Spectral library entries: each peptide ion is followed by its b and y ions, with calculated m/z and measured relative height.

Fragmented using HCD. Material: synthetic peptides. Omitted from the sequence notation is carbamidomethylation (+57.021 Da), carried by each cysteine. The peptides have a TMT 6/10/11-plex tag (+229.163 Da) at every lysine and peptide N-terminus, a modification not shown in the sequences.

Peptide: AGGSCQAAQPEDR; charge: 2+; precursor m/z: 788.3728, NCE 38
175.119 | 1000 "y1"
290.146 | 370 "y2"
301.207 | 330 "b1"
358.229 | 70 "b2"
415.250 | 110 "b3"
502.282 | 140 "b4"
516.241 | 580 "y4"
644.300 | 130 "y5"
662.313 | 140 "b5"
715.337 | 160 "y6"
786.374 | 110 "y7"
790.372 | 230 "b6"
861.409 | 430 "b7"
914.433 | 120 "y8"
932.446 | 440 "b8"
1060.504 | 710 "b9"
1161.495 | 110 "y10"
1275.538 | 310 "y12"
1401.627 | 220 "b12"

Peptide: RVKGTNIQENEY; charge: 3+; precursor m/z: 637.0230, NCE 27
182.081 | 417 "y1"
311.124 | 42 "y2"
425.167 | 83 "y3"
554.209 | 42 "y4"
557.858 | 250 "b6++"
614.401 | 333 "b7++"
678.430 | 791 "b8++"
742.951 | 875 "b9++"
799.973 | 1000 "b10++"
864.494 | 917 "b11++"

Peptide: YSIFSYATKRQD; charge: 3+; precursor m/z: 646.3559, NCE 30
262.103 | 125 "y2"
388.235 | 150 "y4++"
393.234 | 500 "b1"
418.204 | 150 "y3"
438.759 | 125 "y5++"
474.277 | 100 "y6++"
480.266 | 275 "b2"
593.350 | 950 "b3"
599.325 | 250 "y8++"
672.859 | 300 "y9++"
729.401 | 275 "y10++"
740.418 | 275 "b4"
760.432 | 450 "b9++"
772.917 | 1000 "y11++"
827.450 | 400 "b5"
990.513 | 150 "b6"

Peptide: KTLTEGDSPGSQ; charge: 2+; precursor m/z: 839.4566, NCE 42
147.076 | 350 "y1"
234.108 | 370 "y2"
291.130 | 100 "y3"
388.183 | 530 "y4"
475.215 | 50 "y5"
544.839 | 120 "b6++"
587.428 | 320 "b1"
602.353 | 1000 "b7++"
645.869 | 180 "b8++"
688.476 | 150 "b2"
694.395 | 30 "b9++"
722.906 | 50 "b10++"
801.560 | 110 "b3"
902.608 | 60 "b4"
1031.650 | 80 "b5"
1088.672 | 40 "b6"
1203.698 | 270 "b7"
1290.731 | 50 "b8"

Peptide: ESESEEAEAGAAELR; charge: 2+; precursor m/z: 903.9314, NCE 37
175.119 | 750 "y1"
288.203 | 1000 "y2"
359.213 | 600 "b1"
417.246 | 60 "y3"
446.245 | 240 "b2"
488.283 | 80 "y4"
559.320 | 70 "y5"
575.287 | 390 "b3"
616.341 | 140 "y6"
662.319 | 210 "b4"
687.378 | 540 "y7"
791.362 | 380 "b5"
816.421 | 110 "y8"
887.458 | 350 "y9"
920.405 | 520 "b6"
991.442 | 340 "b7"
1016.501 | 200 "y10"
1120.484 | 340 "b8"
1145.543 | 90 "y11"
1191.521 | 140 "b9"
1232.575 | 260 "y12"
1248.543 | 150 "b10"
1319.580 | 120 "b11"
1361.618 | 80 "y13"
1390.617 | 70 "b12"
1448.650 | 260 "y14"
1519.660 | 100 "b13"
1632.744 | 90 "b14"

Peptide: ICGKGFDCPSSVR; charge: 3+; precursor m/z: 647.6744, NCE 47
175.119 | 1000 "y1"
274.187 | 120 "y2"
343.254 | 350 "b1"
361.219 | 90 "y3"
448.251 | 50 "y4"
459.286 | 160 "b4++"
487.797 | 220 "b5++"
503.285 | 130 "b2"
545.304 | 280 "y5"
560.306 | 60 "b3"
561.331 | 80 "b6++"
618.844 | 640 "b7++"
698.859 | 80 "b8++"
705.335 | 830 "y6"
719.869 | 20 "y11++"
799.884 | 20 "y12++"
820.362 | 40 "y7"
967.430 | 10 "y8"
1024.452 | 50 "y9"
1236.681 | 10 "b7"

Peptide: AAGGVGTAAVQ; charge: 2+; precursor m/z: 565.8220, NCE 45
147.076 | 850 "y1"
246.145 | 140 "y2"
301.207 | 240 "b1"
372.244 | 180 "b2"
429.266 | 120 "b3"
486.287 | 1000 "b4"
585.356 | 620 "b5"
642.377 | 510 "b6"
743.425 | 440 "b7"
814.462 | 330 "b8"
885.499 | 90 "b9"

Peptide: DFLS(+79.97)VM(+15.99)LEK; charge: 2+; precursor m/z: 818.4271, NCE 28
345.197 | 920 "b1"
376.276 | 1000 "y1"
492.266 | 570 "b2"
505.318 | 410 "y2"
605.350 | 740 "b3"
618.402 | 410 "y3"
765.438 | 440 "y4"
864.506 | 400 "y5"
1018.452 | 70 "b6"
1031.505 | 100 "y6"
1131.536 | 60 "b7"
1260.578 | 140 "b8"
1291.657 | 100 "y8"

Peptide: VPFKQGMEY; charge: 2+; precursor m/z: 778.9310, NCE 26
329.239 | 570 "b1"
465.812 | 30 "b4++"
529.842 | 60 "b5++"
558.352 | 50 "b6++"
573.360 | 20 "b3"
614.815 | 180 "y8++"
623.873 | 100 "b7++"
688.394 | 270 "b8++"
930.618 | 10 "b4"
984.502 | 30 "y6"
1131.571 | 20 "y7"
1228.623 | 1000 "y8"

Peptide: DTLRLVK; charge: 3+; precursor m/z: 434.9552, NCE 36
238.176 | 10 "y2++"
345.197 | 440 "b1"
358.219 | 500 "b4++"
372.768 | 40 "y4++"
376.276 | 1000 "y1"
414.761 | 90 "b5++"
429.310 | 70 "y5++"
446.245 | 600 "b2"
464.295 | 100 "b6++"
475.344 | 750 "y2"
479.834 | 820 "y6++"
559.329 | 310 "b3"
588.428 | 500 "y3"
715.430 | 10 "b4"
828.514 | 10 "b5"
927.582 | 20 "b6"

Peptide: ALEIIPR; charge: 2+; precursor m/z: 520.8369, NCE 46
175.119 | 240 "y1"
272.172 | 260 "y2"
301.207 | 200 "b1"
385.256 | 40 "y3"
414.291 | 220 "b2"
498.340 | 110 "y4"
543.334 | 1000 "b3"
627.382 | 30 "y5"
656.418 | 240 "b4"
740.466 | 40 "y6"
769.502 | 20 "b5"

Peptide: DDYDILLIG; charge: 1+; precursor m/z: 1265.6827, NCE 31
345.197 | 60 "b1"
460.224 | 220 "b2"
623.287 | 70 "b3"
738.314 | 1000 "b4"
851.398 | 570 "b5"
964.482 | 750 "b6"
1077.567 | 480 "b7"
1190.651 | 110 "b8"

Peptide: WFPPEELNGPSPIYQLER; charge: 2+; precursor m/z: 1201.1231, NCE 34
175.119 | 110 "y1"
304.162 | 20 "y2"
416.250 | 860 "b1"
545.304 | 30 "y4"
563.318 | 1000 "b2"
660.371 | 40 "b3"
708.367 | 40 "y5"
886.466 | 40 "b5"
918.504 | 50 "y7"
919.968 | 130 "y16++"
993.502 | 30 "y17++"
1015.509 | 60 "b6"
1102.589 | 50 "y9"
1128.593 | 40 "b7"
1159.611 | 630 "y10"
1242.636 | 20 "b8"
1273.654 | 20 "y11"
1386.738 | 20 "y12"
1515.780 | 10 "y13"
1741.875 | 20 "y15"